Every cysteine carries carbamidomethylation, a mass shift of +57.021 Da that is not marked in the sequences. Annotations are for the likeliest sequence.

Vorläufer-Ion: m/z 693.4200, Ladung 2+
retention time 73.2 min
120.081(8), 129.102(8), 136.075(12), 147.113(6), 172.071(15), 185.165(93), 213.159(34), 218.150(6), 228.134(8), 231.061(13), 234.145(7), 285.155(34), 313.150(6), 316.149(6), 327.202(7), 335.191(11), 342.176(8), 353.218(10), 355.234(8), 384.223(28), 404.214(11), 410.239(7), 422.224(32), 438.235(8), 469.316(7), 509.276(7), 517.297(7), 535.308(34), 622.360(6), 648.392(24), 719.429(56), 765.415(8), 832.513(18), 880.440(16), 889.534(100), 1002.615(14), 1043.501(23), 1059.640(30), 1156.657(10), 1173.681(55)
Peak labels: 129.10 [y1-H2O] | 147.11 [y1] | 172.07 [int. NG] | 185.17 [a2] | 213.16 [b2] | 228.13 [int. IN] | 234.15 [y2] | 285.16 [int. ING] | 327.20 [b3] | 335.19 [y3] | 342.18 [int. NGLG] | 355.23 [int. LGIA] | 384.22 [b4] | 404.21 [y4-H2O] | 422.22 [y4] | 517.30 [y5-H2O] | 535.31 [y5] | 648.39 [y6] | 719.43 [y7] | 832.51 [y8] | 889.53 [y9] | 1002.62 [y10] | 1059.64 [y11] | 1156.66 [y12-NH3] | 1173.68 [y12]
Rank 1: VINGLGIAILSTSK
Confidence in the match: confident
Molecular formula: C62H112N16O19; Calculated mass: 1384.8290 Da; Bond coverage: 12 of 13; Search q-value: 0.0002; Protein: Small ribosomal subunit protein uS8 (rpsH, D8E047); Position in protein: 96-109; Protein's organism: Segatella baroniae; Neutral mass: 1384.825 Da; Residues whose order the peaks leave open: V1-I2

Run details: Taxon: Segatella baroniae B14. The sample: strain: B14; material: cells; medium: M2-B. The proteins were cleaved with trypsin. Mass spectrometer Q Exactive HF, fragmentation HCD.